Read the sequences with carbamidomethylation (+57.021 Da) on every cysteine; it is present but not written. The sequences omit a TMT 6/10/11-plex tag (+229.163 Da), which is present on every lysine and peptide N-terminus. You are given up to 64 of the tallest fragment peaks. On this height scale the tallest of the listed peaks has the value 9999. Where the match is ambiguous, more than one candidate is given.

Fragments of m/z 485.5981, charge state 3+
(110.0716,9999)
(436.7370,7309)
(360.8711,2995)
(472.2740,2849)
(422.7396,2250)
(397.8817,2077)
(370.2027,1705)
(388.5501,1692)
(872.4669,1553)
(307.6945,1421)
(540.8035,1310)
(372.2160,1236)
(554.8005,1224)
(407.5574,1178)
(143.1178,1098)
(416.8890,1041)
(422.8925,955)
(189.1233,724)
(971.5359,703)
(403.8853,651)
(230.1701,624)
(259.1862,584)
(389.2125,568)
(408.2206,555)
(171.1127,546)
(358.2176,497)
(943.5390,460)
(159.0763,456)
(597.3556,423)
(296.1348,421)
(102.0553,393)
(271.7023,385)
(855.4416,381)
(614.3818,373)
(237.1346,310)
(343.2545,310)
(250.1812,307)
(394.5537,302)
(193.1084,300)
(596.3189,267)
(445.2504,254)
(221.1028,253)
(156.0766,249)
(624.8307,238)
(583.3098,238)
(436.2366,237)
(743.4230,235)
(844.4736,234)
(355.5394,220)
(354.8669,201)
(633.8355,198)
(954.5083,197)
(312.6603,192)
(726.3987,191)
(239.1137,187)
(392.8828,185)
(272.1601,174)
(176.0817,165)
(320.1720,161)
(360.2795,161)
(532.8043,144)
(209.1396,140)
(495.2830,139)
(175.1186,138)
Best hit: LRDEEVHTGLG - 0.99
Modifications: only the fixed ones
Elemental formula: C59[13C]4H104N17[15N]O21
Monoisotopic mass: 1453.7728 Da
Mass error: -0.2 ppm
Explained intensity: 55%
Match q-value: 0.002
Source protein: Serpin H1 (Serpinh1, P19324)
Organism: Mus musculus
Observed mass: 1453.772 Da
Termini: one end was not made by the enzyme
Order taken from the database: T8-G9, L10-G11
Fragment matches:
(110.0716,9999) "imm(H)"
(436.7370,7309) "b5 2+"
(360.8711,2995) "?"
(472.2740,2849) "?"
(422.7396,2250) "?"
(397.8817,2077) "?"
(370.2027,1705) "?"
(388.5501,1692) "?"
(872.4669,1553) "b5"
(307.6945,1421) "b3 2+"
(540.8035,1310) "?"
(372.2160,1236) "b4 2+"
(554.8005,1224) "b7 2+"
(407.5574,1178) "?"
(143.1178,1098) "?"
(416.8890,1041) "?"
(422.8925,955) "?"
(189.1233,724) "y2"
(971.5359,703) "b6"
(403.8853,651) "?"
(230.1701,624) "whole tag"
(259.1862,584) "?"
(389.2125,568) "?"
(408.2206,555) "?"
(171.1127,546) "y2-H2O"
(358.2176,497) "?"
(943.5390,460) "a6"
(159.0763,456) "TG internal"
(597.3556,423) "b3-NH3"
(296.1348,421) "HTG internal"
(102.0553,393) "imm(E)"
(271.7023,385) "?"
(855.4416,381) "b5-NH3"
(614.3818,373) "b3"
(237.1346,310) "VH internal"
(343.2545,310) "b1"
(250.1812,307) "b2 2+"
(394.5537,302) "?"
(193.1084,300) "?"
(596.3189,267) "b8-H2O 2+"
(445.2504,254) "?"
(221.1028,253) "HT-H2O internal"
(156.0766,249) "?"
(624.8307,238) "b9-H2O 2+"
(583.3098,238) "?"
(436.2366,237) "?"
(743.4230,235) "b4"
(844.4736,234) "a5"
(355.5394,220) "?"
(354.8669,201) "?"
(633.8355,198) "b9 2+"
(954.5083,197) "b6-NH3"
(312.6603,192) "?"
(726.3987,191) "b4-NH3"
(239.1137,187) "HT internal"
(392.8828,185) "?"
(272.1601,174) "TGL internal"
(176.0817,165) "?"
(320.1720,161) "?"
(360.2795,161) "?"
(532.8043,144) "?"
(209.1396,140) "VH-CO internal"
(495.2830,139) "?"
(175.1186,138) "?"

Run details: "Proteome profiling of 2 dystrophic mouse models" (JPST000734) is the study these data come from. The sample under study is from Mus musculus. Sample conditions: strain: C57BL/6 background; material: tibialis anterior muscle; health: mixed: healthy and Duchenne muscular dystrophy models; multiplexed genotypes: wild type, mdx, mdx52 (3 mice each); fraction: IEF fraction 51. Digestion of the proteins employed trypsin. Fragment spectra were generated by HCD and measured on Q Exactive.